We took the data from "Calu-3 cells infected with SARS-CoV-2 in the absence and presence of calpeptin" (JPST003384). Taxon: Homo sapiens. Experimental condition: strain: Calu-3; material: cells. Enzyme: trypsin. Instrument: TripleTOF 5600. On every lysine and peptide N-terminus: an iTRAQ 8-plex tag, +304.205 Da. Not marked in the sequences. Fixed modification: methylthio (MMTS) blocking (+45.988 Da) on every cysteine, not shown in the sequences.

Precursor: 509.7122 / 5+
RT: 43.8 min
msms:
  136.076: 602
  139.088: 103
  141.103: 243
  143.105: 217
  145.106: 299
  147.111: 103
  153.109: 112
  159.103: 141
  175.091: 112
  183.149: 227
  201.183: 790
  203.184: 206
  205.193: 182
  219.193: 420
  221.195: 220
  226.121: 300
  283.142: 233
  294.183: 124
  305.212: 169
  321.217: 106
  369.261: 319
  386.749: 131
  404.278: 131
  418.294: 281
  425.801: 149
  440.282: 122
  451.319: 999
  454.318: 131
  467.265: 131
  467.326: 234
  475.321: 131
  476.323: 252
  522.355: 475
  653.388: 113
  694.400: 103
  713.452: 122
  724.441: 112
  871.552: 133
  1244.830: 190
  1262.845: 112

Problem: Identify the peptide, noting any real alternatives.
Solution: {"KLTPITYPQGLAMAK": "99%"}

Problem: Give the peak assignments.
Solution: 451.319 y(1), 136.076 imm. Y, 522.355 y(2), 369.261 b(1)++, 476.323 b(3)++, 467.326 b(3)-H2O++, 283.142 internal-PQG, 1244.830 b(6)-H2O, 305.212 whole tag, 425.801 b(2)++, 467.265 internal-PQGLA, 713.452 b(7)++, 653.388 y(3), 1262.845 b(6), 724.441 y(4)